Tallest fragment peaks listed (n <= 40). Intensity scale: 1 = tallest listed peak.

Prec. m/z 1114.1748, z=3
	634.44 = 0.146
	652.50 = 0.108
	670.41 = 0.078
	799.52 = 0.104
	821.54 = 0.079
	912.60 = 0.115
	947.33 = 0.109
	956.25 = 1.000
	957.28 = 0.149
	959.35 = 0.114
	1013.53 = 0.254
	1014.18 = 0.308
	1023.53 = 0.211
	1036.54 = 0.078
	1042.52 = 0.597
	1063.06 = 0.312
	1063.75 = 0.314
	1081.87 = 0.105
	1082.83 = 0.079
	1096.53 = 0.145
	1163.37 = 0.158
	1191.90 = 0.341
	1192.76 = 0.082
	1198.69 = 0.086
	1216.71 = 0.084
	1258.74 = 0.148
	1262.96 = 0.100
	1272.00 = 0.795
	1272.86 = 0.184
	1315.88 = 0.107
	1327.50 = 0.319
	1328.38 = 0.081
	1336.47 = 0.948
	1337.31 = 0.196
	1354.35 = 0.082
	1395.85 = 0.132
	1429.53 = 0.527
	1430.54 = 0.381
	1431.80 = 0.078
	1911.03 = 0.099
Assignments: 956.25 = y16^2; 1336.47 = y23^2; 1272.00 = y22^2; 1429.53 = y24^2; 1191.90 = y21^2; 1063.06 = y18^2; 1013.53 = y17^2; 1023.53 = y26^3; 1163.37 = y20^2; 1258.74 = y10; 634.44 = y5; 1395.85 = y11; 912.60 = y7; 959.35 = b8; 947.33 = y16-H2O^2 or y24-H2O^3; 652.50 = b6-H2O; 1315.88 = b12; 799.52 = b7; 1262.96 = y22-H2O^2; 1911.03 = y16; 1198.69 = b11-H2O; 1216.71 = b11; 1354.35 = b24^2; 821.54 = y13^2; 670.41 = b6
Candidate: TDGPLWEC[Carbamidomethyl]GTVVDPTAFVHSC[Carbamidomethyl]VYDLC[Carbamidomethyl]SVR, probable
Explained intensity: 67%
Precursor neutral mass: 3339.503 Da

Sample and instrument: Sample conditions: run type: standard; material: synthetic tryptic peptide pool. Fragment spectra were generated by CID and measured on Orbitrap Fusion ETD. Fragments were measured at unit resolution, so match them within 0.5 m/z. The sample consists of synthetic peptides.